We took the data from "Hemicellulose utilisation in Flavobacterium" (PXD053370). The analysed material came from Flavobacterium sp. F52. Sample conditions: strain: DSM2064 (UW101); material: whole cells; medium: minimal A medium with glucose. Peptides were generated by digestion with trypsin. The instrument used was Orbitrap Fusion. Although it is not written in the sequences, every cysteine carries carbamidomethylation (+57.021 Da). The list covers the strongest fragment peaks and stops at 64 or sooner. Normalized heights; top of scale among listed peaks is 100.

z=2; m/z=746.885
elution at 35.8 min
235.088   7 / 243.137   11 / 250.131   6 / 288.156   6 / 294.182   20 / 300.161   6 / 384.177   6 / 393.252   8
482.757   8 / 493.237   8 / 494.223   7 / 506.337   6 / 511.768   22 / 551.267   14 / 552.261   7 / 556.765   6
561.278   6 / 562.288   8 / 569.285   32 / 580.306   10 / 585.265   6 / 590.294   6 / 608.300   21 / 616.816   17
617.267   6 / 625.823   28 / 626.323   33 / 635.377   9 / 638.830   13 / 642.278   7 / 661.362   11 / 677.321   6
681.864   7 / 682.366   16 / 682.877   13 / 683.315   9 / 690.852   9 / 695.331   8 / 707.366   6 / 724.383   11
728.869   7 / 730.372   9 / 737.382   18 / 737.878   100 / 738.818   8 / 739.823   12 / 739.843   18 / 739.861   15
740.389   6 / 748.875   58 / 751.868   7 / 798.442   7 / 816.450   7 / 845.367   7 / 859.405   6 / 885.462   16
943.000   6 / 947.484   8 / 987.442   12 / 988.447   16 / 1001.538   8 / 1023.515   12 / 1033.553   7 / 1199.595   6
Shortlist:
1) ELIDHSYELVFK (99%)
Formula: C70H105N15O21
Bond coverage: 10 of 11
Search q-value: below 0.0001
Fragment ions: 737.878 (precursor-H2O(2+)); 626.323 (y10(2+) 13C); 569.285 (y9(2+)); 625.823 (y10(2+)); 511.768 (y8(2+)); 608.300 (b5); 294.182 (y2); 616.816 (y10-H2O(2+)); 885.462 (y7); 682.366 (y11(2+)); 987.442 (b8); 243.137 (b2); 580.306 (a5); 635.377 (y5); 695.331 (b6); 393.252 (y3); 798.442 (y6); 494.223 (b8(2+)); 506.337 (y4); 1199.595 (b10); 590.294 (b5-H2O); 677.321 (b6-H2O)